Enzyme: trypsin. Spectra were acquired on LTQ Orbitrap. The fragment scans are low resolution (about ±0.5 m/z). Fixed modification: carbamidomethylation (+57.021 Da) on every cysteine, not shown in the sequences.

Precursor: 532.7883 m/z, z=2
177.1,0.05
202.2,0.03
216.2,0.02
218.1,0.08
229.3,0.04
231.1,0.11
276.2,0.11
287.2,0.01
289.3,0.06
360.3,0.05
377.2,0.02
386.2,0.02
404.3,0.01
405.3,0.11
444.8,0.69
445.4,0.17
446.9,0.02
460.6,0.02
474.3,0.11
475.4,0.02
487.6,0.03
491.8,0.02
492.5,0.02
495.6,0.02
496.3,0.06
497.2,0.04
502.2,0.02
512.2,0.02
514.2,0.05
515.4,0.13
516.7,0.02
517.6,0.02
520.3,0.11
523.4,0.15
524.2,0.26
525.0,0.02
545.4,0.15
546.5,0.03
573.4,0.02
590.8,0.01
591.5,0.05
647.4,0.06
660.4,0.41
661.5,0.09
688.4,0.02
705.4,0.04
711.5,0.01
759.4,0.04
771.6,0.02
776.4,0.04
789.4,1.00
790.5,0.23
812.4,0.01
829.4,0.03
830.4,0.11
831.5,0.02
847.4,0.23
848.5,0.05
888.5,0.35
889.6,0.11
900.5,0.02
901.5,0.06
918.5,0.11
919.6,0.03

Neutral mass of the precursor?
With 1.00728 as the proton mass, (m/z − 1.00728) × 2 = 1063.562 Da.

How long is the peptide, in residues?
A total of 9 residues.

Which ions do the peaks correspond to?
y7	789.4
b6	660.4
y7 13C	790.5
a5	545.4
a4 or y4-H2O	474.3
b8	918.5
y2 or b2	276.2
y3	405.3
b6 13C	661.5
b8-NH3	901.5
b8 13C	919.6
b5	573.4
b4	502.2
b8-H2O	900.5

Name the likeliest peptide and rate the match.
  KM(+15.99)LIASEEK	90%

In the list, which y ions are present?
y3 and y7.